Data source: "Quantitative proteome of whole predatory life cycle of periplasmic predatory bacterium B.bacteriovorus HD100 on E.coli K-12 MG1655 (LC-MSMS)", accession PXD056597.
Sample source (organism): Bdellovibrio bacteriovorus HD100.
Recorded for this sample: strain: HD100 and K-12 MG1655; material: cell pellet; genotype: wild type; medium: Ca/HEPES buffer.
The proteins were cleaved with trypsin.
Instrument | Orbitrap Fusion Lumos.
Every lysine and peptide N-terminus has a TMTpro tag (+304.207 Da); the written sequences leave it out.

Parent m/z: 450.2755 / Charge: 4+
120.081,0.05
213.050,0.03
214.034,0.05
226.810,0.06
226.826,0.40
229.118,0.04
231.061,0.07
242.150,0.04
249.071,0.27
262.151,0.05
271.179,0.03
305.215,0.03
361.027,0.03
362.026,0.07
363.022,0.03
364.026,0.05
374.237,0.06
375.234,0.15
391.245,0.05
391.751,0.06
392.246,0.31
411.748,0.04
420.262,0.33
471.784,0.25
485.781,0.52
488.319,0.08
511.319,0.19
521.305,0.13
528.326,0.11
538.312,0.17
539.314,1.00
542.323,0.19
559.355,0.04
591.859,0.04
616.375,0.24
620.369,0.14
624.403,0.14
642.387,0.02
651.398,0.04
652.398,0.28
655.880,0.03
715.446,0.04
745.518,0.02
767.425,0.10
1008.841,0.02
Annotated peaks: GAL internal (242.150) | y2 (262.151) | y5-H2O^2 (271.179) | intact tag (305.215) | y3 (375.234) | b4^2 (391.751) | b5-NH3^2 (411.748) | b5^2 (420.262) | b6^2 (485.781) | y4 (488.319) | b7^2 (542.323) | y5 (559.355) | b8^2 (591.859) | y6 (616.375) | b9^2 (620.369) | y7 (715.446)
Peptide: RIAHGMIVGALISR (almost certain)
Calculated monoisotopic mass: 1797.0732 Da | Protein: MaoC family protein (maoC, Q6MPS9) | Position in protein: 50-63 | Species: Bdellovibrio bacteriovorus | Measured neutral mass: 1797.073 Da | Order not fixed by the main ion series: R1-H4, S13-R14